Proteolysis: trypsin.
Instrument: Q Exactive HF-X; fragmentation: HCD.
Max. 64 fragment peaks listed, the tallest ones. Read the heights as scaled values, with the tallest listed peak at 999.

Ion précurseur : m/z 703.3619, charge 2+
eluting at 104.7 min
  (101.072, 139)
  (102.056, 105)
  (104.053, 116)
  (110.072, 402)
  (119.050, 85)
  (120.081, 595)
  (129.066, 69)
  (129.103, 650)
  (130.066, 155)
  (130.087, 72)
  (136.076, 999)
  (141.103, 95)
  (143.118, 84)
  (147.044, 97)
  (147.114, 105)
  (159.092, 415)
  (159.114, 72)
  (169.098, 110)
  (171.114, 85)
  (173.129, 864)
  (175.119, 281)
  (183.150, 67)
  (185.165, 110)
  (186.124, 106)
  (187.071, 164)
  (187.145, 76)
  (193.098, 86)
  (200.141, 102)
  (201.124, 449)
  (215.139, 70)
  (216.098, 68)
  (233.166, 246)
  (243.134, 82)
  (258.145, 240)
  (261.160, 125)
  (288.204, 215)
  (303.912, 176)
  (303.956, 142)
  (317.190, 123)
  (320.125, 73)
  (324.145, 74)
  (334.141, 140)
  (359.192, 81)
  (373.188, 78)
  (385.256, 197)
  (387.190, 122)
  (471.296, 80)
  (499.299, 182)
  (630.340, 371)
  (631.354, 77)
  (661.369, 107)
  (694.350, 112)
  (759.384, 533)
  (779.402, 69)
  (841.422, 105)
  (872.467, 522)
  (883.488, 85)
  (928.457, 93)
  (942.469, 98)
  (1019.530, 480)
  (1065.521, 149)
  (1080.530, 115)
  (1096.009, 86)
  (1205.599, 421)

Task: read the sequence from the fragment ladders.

Since the precursor at m/z 703.3619 has charge 2+, its neutral mass is 1404.709 Da.

Stepping through the y ions from the C-terminus, beginning from water plus a proton (19.018):
y1 175.119: +156.101 = R
y2 288.204: +113.085 = L/I
y3 385.256: +97.052 = P
y4 499.299: +114.043 = N
y5 630.340: +131.041 = M
y6 759.384: +129.044 = E
y7 872.467: +113.083 = L/I
y8 1019.530: +147.063 = F
y 1205.599: +186.069 = a gap that fits W, or A + D, or E + G (order open)
What remains between the final y ion and the whole peptide (MH+)? 200.12 = a gap that fits L/I + S, or T + V (order open)

Here is the b series, read from the N-terminus and starting from a proton (1.007):
b2 201.124: +200.117 = a gap that fits L/I + S, or T + V (order open)
b3 258.145: +57.021 = G
b4 387.190: +129.045 = E

Combined: <200.117>GEFLEMNPLR. These steps give only the mass of each gap. L = Leu or Ile.

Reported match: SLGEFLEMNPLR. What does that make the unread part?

200.117: SL, 200.116 by calculation
The whole peptide comes to 1404.707 Da, against 1404.709 measured.

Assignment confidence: confident
Assignments: 175.119 is y1 +R, 288.204 is y2 +L, 385.256 is y3 +P, 499.299 is y4 +N, 630.340 is y5 +M, 759.384 is y6 +E, 872.467 is y7 +L, 1019.530 is y8 +F, 1205.599 is y10 +GE, 201.124 is b2 +SL, 258.145 is b3 +G, 387.190 is b4 +E, 173.129 is a2, 359.192 is a4, 694.350 is p-H2O 2+, 143.118 is int(LG-CO), 171.114 is int(LG), 187.071 is int(GE), 215.139 is int(LE-CO), 233.166 is int(FL-CO), 243.134 is int(LE), 261.160 is int(FL), 334.141 is int(GEF), 102.056 is immonium E, 104.053 is immonium M, 120.081 is immonium F